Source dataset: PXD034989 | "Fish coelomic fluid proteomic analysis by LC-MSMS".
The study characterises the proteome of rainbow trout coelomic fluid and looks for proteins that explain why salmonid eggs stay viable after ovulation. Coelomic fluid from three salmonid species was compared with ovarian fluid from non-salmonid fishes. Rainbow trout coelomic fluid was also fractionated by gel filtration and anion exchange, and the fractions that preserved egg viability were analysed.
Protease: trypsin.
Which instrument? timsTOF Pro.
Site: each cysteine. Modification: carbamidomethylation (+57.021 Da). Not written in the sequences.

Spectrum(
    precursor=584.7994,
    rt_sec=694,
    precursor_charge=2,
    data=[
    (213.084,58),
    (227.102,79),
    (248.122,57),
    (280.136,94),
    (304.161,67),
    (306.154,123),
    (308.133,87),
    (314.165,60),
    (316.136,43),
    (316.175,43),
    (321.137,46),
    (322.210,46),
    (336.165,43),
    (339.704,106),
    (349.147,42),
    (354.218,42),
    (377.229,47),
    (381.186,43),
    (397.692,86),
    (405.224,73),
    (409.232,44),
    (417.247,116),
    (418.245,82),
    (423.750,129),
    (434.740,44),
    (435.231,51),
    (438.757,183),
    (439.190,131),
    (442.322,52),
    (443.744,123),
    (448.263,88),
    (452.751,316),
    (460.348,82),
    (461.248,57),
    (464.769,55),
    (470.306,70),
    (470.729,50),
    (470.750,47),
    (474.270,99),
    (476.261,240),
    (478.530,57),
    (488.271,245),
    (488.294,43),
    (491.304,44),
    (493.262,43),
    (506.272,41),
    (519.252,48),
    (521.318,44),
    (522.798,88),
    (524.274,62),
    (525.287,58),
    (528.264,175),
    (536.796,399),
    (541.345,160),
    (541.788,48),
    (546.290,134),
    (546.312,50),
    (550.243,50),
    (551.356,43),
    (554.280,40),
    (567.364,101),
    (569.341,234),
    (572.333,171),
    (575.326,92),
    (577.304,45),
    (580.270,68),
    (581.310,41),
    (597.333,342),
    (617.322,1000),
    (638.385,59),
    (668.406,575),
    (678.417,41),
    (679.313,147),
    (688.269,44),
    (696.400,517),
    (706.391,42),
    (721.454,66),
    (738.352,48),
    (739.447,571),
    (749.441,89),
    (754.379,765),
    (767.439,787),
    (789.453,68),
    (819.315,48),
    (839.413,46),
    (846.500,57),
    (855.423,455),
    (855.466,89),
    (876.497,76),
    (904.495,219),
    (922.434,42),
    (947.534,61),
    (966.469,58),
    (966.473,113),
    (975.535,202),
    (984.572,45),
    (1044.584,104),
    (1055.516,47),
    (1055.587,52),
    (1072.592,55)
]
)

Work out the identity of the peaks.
{"304.161": "y2 +ER", "417.247": "y3 +L", "546.290": "y4 +E", "617.322": "y5 +A", "754.379": "y6 +H", "855.423": "y7 +T", "1055.516": "y9 +AE", "528.264": "y9²⁺", "314.165": "b3 +LAE", "966.469": "y8-H2O", "519.252": "y9-H2O²⁺", "439.190": "internal-AETH"}

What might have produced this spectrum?
LAETHAELER 99%

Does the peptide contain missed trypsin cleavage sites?
None were missed.

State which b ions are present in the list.
b3.